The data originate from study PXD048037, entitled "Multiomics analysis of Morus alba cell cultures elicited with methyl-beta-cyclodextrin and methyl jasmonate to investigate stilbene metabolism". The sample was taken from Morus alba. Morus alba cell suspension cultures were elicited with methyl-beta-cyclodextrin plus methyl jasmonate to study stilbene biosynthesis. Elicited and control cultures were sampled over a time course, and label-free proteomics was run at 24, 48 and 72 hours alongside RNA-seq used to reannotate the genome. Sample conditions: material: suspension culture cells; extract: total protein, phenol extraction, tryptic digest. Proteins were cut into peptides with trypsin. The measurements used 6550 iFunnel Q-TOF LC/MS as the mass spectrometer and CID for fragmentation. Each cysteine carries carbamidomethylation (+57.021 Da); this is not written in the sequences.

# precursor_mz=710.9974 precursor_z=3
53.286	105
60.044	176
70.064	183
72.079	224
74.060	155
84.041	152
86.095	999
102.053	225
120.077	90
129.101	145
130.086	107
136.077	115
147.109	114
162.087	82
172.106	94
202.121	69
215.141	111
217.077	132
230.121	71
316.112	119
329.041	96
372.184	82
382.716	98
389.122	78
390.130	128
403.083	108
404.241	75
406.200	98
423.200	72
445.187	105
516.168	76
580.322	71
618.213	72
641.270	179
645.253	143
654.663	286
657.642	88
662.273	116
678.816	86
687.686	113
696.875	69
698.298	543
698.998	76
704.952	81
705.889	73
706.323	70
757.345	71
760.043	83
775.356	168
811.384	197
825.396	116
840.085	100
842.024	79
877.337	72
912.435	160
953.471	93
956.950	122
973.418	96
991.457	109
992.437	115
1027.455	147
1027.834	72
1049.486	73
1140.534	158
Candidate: QAFDEAISELDTLGEDSYK - confident, 99%
PTMs: none; Elemental formula: C92H139N21O37; Precursor mass error: +3.0 ppm; Bonds covered: 9 of 18; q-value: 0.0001; Source protein: 14-3-3 protein 4 (L484_008661, W9RXJ7); Position in protein: 302-320; Residues the ladder does not order: Q1-A6, S8-E9, E15-Y18
Ions assigned: [(60.044, "immonium S"), (74.060, "y1^2"), (86.095, "immonium L/I"), (102.053, "immonium E"), (129.101, "y1-H2O"), (130.086, "y1-NH3"), (136.077, "immonium Y"), (172.106, "a2"), (316.112, "int DEA"), (406.200, "y7^2"), (641.270, "y5"), (645.253, "b6-NH3"), (662.273, "b6"), (678.816, "y12^2"), (698.298, "y6"), (757.345, "b7-H2O"), (775.356, "b7"), (811.384, "y7"), (912.435, "y8"), (973.418, "b9-H2O"), (1027.455, "y9"), (1140.534, "y10")]